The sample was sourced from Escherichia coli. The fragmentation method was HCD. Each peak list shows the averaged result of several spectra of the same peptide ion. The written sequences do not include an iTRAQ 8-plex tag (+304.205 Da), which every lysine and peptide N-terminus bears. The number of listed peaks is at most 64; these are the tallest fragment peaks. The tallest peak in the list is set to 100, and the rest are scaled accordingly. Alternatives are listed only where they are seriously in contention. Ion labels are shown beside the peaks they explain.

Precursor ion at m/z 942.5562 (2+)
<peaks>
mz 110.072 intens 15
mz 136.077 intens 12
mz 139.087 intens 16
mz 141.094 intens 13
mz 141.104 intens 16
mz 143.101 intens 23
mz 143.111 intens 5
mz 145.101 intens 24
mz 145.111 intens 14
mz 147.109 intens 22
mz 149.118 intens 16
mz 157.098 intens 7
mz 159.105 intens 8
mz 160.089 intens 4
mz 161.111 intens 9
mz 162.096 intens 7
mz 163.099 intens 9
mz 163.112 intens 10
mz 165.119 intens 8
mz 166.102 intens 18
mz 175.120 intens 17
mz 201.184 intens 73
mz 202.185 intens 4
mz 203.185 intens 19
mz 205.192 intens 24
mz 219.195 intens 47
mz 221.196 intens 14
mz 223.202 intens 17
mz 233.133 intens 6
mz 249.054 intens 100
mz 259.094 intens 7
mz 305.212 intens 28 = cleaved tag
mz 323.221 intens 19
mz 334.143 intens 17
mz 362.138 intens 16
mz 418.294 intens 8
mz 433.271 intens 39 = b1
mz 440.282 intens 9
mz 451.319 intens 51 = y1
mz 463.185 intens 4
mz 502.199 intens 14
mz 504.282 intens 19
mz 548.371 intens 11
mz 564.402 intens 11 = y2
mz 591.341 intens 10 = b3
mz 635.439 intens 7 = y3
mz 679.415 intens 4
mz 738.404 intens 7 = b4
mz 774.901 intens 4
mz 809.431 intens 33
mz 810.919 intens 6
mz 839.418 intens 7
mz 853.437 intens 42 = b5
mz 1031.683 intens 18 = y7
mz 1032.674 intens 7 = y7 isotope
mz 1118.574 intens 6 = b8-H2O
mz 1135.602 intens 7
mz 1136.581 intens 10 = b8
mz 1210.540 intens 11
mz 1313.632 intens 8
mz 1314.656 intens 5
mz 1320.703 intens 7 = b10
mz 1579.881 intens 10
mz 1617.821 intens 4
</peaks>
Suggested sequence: QASFDPSVLAIK - confident
Calculated mass: 1883.0978 Da; Bonds covered: 8 of 11; Protein's organism: Escherichia coli; Stretches of unproven order: A2-S3, P6-V8